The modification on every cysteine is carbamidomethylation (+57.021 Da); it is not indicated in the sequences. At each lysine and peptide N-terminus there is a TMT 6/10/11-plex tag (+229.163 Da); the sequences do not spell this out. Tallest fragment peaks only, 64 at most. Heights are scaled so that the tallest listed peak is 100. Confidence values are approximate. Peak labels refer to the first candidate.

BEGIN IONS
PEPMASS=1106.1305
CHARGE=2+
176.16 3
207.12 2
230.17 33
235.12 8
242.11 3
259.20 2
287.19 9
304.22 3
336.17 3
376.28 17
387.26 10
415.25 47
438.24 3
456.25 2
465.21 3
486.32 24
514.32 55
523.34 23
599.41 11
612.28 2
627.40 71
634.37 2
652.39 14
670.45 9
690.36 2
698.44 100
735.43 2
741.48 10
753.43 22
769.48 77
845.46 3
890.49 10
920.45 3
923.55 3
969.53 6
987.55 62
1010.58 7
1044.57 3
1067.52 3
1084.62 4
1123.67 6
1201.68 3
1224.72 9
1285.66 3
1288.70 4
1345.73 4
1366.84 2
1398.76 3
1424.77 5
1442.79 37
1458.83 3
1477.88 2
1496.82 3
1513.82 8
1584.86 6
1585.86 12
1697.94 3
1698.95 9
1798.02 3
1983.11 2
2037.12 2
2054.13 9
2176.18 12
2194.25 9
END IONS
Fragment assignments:
y1 +K 376.28
y2 +F 523.34
y3 +E 652.39
y4 +T 753.43
y5 +H 890.49
y6 +P 987.55
y8 +IT 1201.68
y10 +GS 1345.73
y11 +P 1442.79
y12 +A 1513.82
y13 +A 1584.86
y14 +L 1697.94
b1 +G 287.19
b2 +Q 415.25
b3 +V 514.32
b4 +L 627.40
b5 +A 698.44
b6 +A 769.48
b8 +PG 923.55
b9 +S 1010.58
b10 +I 1123.67
b11 +T 1224.72
b13 +PH 1458.83
y3-H2O 634.37
y4-H2O 735.43
y6-H2O 969.53
y11-H2O 1424.77
a1 259.20
a2 387.26
a3 486.32
a4 599.41
a5 670.45
a6 741.48
int PH-CO 207.12
int PH 235.12
int PGS 242.11
int TPH 336.17
int PGSIT 456.25
int PHTE 465.21
int PHTEF 612.28
intact tag 230.17
Top hit: GQVLAAPGSITPHTEFK [0.99]
PTMs: only the fixed ones | Molecular formula: C95[13C]8H165N23[15N]2O28 | Bonds covered: 16 of 16 | Taxon: Staphylococcus aureus

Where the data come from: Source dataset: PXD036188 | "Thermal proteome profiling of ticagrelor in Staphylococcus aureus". Derived from Staphylococcus aureus. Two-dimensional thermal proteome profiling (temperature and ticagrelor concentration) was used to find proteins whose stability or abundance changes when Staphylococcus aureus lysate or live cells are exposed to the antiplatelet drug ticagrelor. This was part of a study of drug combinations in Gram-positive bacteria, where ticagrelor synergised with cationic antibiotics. Conditions of this sample: tmt mix: ticagrelor doses and temperatures (2D thermal proteome profiling). Enzyme: trypsin. MS used: Q Exactive.